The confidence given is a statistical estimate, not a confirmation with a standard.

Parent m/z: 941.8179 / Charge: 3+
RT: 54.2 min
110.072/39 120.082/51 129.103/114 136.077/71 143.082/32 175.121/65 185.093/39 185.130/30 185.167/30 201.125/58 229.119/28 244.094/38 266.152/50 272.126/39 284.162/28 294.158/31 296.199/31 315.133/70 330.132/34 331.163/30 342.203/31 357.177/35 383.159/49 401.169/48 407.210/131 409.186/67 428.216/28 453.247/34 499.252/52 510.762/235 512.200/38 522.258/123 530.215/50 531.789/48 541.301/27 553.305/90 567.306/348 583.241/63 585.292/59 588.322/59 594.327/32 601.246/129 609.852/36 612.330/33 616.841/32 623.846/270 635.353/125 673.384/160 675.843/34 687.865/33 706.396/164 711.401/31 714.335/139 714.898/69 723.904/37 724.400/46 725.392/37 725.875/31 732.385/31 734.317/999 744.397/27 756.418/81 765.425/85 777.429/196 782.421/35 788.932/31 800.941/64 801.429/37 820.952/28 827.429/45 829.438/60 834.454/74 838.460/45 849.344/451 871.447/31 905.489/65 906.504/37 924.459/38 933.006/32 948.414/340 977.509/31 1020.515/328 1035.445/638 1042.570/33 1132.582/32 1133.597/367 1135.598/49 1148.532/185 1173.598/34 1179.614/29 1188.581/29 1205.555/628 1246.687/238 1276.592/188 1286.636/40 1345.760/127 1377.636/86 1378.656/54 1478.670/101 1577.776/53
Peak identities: 110.07 = H immonium; 129.10 = a2; 143.08 = internal AA; 175.12 = y1; 185.13 = internal LA; 201.13 = internal VT; 229.12 = internal DL; 244.09 = internal GAD; 294.16 = b3; 315.13 = internal AGAD; 331.16 = internal TTAG; 342.20 = internal DLL; 357.18 = internal GADL; 407.21 = y3; 409.19 = b4; 453.25 = b10²⁺; 510.76 = b11²⁺; 567.31 = b12²⁺; 623.85 = b13²⁺; 635.35 = b6; 673.38 = b14²⁺; 706.40 = b7; 714.90 = b15-H2O²⁺; 723.90 = b15²⁺; 724.40 = b15²⁺ 13C; 734.32 = y6; 765.43 = b16-H2O²⁺; 777.43 = b8; 800.94 = b17-H2O²⁺; 834.45 = b9; 838.46 = b18²⁺; 849.34 = y7; 905.49 = b10; 948.41 = y8; 1020.52 = b11; 1035.45 = y9; 1133.60 = b12; 1148.53 = y10; 1205.56 = y11; 1246.69 = b13; 1276.59 = y12; 1345.76 = b14; 1377.64 = y13
Sequence: GVHDLLAAGADLIVTTAGLSVDPDDMTR [high]
Mods: none
Elemental formula: C120H199N33O43S
Theoretical neutral mass: 2822.4120 Da
Mass error: +7.0 ppm
Matched intensity: 73%
Bond coverage: 21 of 27
Protein match: Tungsten formylmethanofuran dehydrogenase family protein/molybdopterin binding protein (DVU_0175, Q72FN8)
Position in protein: 425-452
Species: Nitratidesulfovibrio vulgaris
Neutral mass: 2822.432 Da
Order not shown by the fragments: G1-H3, P23-D25, M26-T27

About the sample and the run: The study covers Nitratidesulfovibrio vulgaris str. Hildenborough and Methanococcus maripaludis S2. Enzymatic digestion was performed using trypsin. The measurements used Orbitrap Exploris 480 as the mass spectrometer and HCD for fragmentation.